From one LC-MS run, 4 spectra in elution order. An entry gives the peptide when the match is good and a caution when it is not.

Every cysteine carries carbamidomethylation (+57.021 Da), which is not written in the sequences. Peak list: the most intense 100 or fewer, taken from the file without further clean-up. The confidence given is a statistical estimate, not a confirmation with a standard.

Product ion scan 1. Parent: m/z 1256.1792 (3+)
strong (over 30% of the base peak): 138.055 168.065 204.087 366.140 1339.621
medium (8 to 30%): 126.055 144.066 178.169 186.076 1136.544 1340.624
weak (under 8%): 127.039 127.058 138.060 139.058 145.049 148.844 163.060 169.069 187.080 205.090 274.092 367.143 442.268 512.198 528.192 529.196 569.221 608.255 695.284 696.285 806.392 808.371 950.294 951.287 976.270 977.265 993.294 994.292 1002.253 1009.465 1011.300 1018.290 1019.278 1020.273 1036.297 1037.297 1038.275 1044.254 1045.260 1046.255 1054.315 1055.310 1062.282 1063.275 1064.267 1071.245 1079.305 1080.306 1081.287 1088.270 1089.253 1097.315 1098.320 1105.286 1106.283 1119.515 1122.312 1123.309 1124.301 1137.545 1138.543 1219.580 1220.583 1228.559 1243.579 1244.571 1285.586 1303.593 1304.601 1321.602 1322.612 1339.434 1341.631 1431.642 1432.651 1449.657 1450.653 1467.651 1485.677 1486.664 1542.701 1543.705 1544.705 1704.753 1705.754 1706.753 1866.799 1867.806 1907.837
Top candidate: ITNISSDDSGK plus an N-glycan near 2629 Da; its composition is open, taking the precursor as the M+1 isotope peak (prob. 0.90)
Observed mass: 3765.516 Da
Annotated peaks: HexNAc fragment oxonium at 138.055, HexNAc fragment oxonium 13C at 139.058, HexNAc fragment oxonium at 144.066, HexNAc-2H2O oxonium at 168.065, HexNAc-2H2O oxonium 13C at 169.069, HexNAc-H2O oxonium at 186.076, HexNAc-H2O oxonium 13C at 187.080, HexNAc oxonium at 204.087, HexNAc oxonium 13C at 205.090, HexHexNAc oxonium at 366.140, HexHexNAc oxonium 13C at 367.143, HexHexNAcFuc oxonium at 512.198, Hex2HexNAc oxonium at 528.192, Hex2HexNAc oxonium 13C at 529.196, y6 at 608.255, y7 at 695.284, y7 13C at 696.285, y8 at 808.371, Y0 at 1136.544, Y0 13C at 1137.545, Y0 13C2 at 1138.543, Y1 at 1339.621, Y1 13C at 1340.624, Y1 13C2 at 1341.631, Y1+Fuc at 1485.677, Y2 at 1542.701, Y2 13C at 1543.705, Y2 13C2 at 1544.705, Y3 at 1704.753, Y3 13C at 1705.754, Y3 13C2 at 1706.753, Y4 at 1866.799, Y4 13C at 1867.806

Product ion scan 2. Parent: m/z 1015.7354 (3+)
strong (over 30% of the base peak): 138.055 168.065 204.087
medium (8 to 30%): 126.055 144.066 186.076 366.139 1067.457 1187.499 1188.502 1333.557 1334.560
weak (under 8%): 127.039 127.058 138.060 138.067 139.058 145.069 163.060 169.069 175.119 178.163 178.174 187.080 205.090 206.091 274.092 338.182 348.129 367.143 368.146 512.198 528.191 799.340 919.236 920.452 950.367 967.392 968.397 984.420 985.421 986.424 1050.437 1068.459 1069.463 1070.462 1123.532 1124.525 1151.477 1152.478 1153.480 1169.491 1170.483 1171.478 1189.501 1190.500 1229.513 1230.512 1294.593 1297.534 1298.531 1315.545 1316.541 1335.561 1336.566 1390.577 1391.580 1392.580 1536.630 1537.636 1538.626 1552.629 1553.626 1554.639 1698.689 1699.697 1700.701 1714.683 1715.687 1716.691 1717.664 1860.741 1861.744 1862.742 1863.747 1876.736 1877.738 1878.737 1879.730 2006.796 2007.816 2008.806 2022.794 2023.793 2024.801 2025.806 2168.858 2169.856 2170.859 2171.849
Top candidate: NASNMEYR, glycosylated (about 2061 Da of glycan, composition uncertain) (prob. 0.90)
Observed mass: 3044.184 Da
Annotated peaks: HexNAc fragment oxonium at 138.055, HexNAc fragment oxonium 13C at 139.058, HexNAc fragment oxonium at 144.066, HexNAc fragment oxonium 13C at 145.069, HexNAc-2H2O oxonium at 168.065, HexNAc-2H2O oxonium 13C at 169.069, y1 at 175.119, HexNAc-H2O oxonium at 186.076, HexNAc-H2O oxonium 13C at 187.080, HexNAc oxonium at 204.087, HexNAc oxonium 13C at 205.090, HexNAc oxonium 13C2 at 206.091, y2 at 338.182, HexHexNAc oxonium at 366.139, HexHexNAc oxonium 13C at 367.143, HexHexNAc oxonium 13C2 at 368.146, HexHexNAcFuc oxonium at 512.198, Hex2HexNAc oxonium at 528.191, y6 at 799.340, Y0 at 984.420, Y0 13C at 985.421, Y0 13C2 at 986.424, Y1 at 1187.499, Y1 13C at 1188.502, Y1 13C2 at 1189.501, Y1 13C3 at 1190.500, Y1+Fuc at 1333.557, Y1+Fuc 13C at 1334.560, Y1+Fuc 13C2 at 1335.561, Y1+Fuc 13C3 at 1336.566, Y2 at 1390.577, Y2 13C at 1391.580, Y2 13C2 at 1392.580, Y2+Fuc at 1536.630, Y2+Fuc 13C at 1537.636, Y2+Fuc 13C2 at 1538.626, Y3 at 1552.629, Y3 13C at 1553.626, Y3 13C2 at 1554.639, Y4 at 1714.683, Y4 13C at 1715.687, Y4 13C2 at 1716.691, Y5 at 1876.736, Y5 13C at 1877.738, Y5 13C2 at 1878.737, Y5 13C3 at 1879.730

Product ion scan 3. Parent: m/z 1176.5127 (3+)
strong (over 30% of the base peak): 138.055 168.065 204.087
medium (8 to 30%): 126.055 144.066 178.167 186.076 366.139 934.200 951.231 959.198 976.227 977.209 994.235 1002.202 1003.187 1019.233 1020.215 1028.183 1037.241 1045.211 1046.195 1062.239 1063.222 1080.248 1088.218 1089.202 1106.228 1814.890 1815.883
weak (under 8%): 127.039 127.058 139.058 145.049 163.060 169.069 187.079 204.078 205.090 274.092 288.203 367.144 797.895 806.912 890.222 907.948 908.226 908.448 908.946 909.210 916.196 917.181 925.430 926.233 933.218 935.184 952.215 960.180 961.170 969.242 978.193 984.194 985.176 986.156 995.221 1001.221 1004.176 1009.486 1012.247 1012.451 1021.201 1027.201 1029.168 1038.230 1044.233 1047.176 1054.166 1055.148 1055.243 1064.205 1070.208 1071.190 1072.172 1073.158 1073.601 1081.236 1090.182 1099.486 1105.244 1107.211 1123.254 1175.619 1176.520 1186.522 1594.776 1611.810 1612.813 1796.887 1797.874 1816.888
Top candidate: unidentified
Observed mass: 3526.516 Da

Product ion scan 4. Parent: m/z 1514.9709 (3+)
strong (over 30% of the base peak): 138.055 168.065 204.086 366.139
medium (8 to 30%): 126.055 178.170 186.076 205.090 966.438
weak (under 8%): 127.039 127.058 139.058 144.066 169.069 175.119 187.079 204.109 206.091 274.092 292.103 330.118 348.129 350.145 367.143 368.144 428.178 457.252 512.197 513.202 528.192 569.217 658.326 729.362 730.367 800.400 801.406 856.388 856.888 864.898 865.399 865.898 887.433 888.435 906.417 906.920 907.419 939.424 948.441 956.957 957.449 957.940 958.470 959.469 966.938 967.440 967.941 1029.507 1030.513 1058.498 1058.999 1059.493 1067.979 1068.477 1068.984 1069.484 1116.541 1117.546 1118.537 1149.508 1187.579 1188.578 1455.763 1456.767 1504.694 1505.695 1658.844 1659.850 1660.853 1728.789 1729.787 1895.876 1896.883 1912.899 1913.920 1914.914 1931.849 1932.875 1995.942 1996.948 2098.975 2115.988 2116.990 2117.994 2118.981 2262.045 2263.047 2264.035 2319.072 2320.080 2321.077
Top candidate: ALPGGTDNASAASAAGGSGPQR, glycosylated (about 2629 Da of glycan, composition uncertain), taking the precursor as the M+1 isotope peak (prob. 0.90)
Observed mass: 4541.891 Da
Annotated peaks: HexNAc fragment oxonium at 138.055, HexNAc fragment oxonium 13C at 139.058, HexNAc fragment oxonium at 144.066, HexNAc-2H2O oxonium at 168.065, HexNAc-2H2O oxonium 13C at 169.069, HexNAc-H2O oxonium at 186.076, HexNAc-H2O oxonium 13C at 187.079, HexNAc oxonium at 204.086, HexNAc oxonium 13C at 205.090, HexNAc oxonium 13C2 at 206.091, HexHexNAc oxonium at 366.139, HexHexNAc oxonium 13C at 367.143, HexHexNAc oxonium 13C2 at 368.144, internal PGGTD at 428.178, y4 at 457.252, HexHexNAcFuc oxonium at 512.197, HexHexNAcFuc oxonium 13C at 513.202, Hex2HexNAc oxonium at 528.192, y7 at 658.326, y8 at 729.362, y8 13C at 730.367, y9 at 800.400, y9 13C at 801.406, y20++ at 864.898, y20++ 13C at 865.399, y20++ 13C2 at 865.898, y10 at 887.433, y10 13C at 888.435, Y0++ at 956.957, y11 at 958.470, y11 13C at 959.469, y12 at 1029.507, y12 13C at 1030.513, Y1++ at 1058.498, Y1++ 13C at 1058.999, Y1++ 13C2 at 1059.493, y13 at 1116.541, y13 13C at 1117.546, y14 at 1187.579, y14 13C at 1188.578, Y0 at 1912.899, Y1 at 2115.988, Y1 13C at 2116.990, Y1 13C2 at 2117.994, Y1 13C3 at 2118.981, Y1+Fuc at 2262.045, Y1+Fuc 13C at 2263.047, Y1+Fuc 13C2 at 2264.035

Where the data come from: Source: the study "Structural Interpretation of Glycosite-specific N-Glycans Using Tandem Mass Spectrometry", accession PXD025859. Experimental condition: organism: Mus musculus; material: brain; treatment: untreated; extract: C18 desalting, MAX then HILIC glycopeptide enrichment. The peptides come from proteins digested with trypsin. Instrument = Orbitrap Fusion Lumos; fragmentation = HCD.